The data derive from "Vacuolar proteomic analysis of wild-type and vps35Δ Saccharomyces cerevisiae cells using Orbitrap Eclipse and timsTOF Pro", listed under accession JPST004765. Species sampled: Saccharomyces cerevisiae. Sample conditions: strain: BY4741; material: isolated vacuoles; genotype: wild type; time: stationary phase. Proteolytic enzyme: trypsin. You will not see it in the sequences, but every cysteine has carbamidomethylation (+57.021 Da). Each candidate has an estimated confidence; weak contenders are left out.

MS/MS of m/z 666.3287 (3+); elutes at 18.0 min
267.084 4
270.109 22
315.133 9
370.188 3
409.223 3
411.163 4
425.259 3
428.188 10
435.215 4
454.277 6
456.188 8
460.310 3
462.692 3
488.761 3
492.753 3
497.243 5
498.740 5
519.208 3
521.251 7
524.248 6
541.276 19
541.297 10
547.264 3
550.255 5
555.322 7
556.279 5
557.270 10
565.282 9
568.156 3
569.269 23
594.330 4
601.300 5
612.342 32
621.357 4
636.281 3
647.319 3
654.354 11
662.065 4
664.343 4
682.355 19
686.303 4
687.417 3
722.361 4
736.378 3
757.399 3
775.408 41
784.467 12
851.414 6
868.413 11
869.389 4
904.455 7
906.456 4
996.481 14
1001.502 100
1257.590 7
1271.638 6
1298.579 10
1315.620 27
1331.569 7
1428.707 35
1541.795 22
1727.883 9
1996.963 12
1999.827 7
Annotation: y(4)+ at 454.277 | y(5)+ +T at 555.322 | y(6)+ +G at 612.342 | y(7)+ +Y at 775.408 | y(8)+ +E at 904.455 | y(9)+ +P at 1001.502 | y(10)++ +Q at 565.282 | y(12)+ +GE at 1315.620 | y(13)+ +L at 1428.707 | y(14)+ +L at 1541.795 | y(15)+ +W at 1727.883 | y(17)+++ +PD at 647.319 | b(3)+ +GPD at 270.109 | b(4)+ +W at 456.188 | b(5)+ +L at 569.269 | b(6)+ +L at 682.355 | b(8)+ +GE at 868.413 | b(9)+ +Q at 996.481 | b(16)++ at 869.389 | y(6)-H2O+ at 594.330 | y(7)-H2O+ at 757.399 | y(10)-H2O++ at 556.279 | y(12)-NH3+ at 1298.579 | b(6)-H2O+ at 664.343 | a(4)+ at 428.188 | a(5)+ at 541.276 | precursor+ at 1996.963
Sequence: GPDWLLGEQPEYGTGHIK, 98%
Mods: none
Intensity explained: 71%
Bonds covered: 13 of 17
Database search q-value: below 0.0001
Taxon: Saccharomyces cerevisiae
Measured neutral mass: 1995.964 Da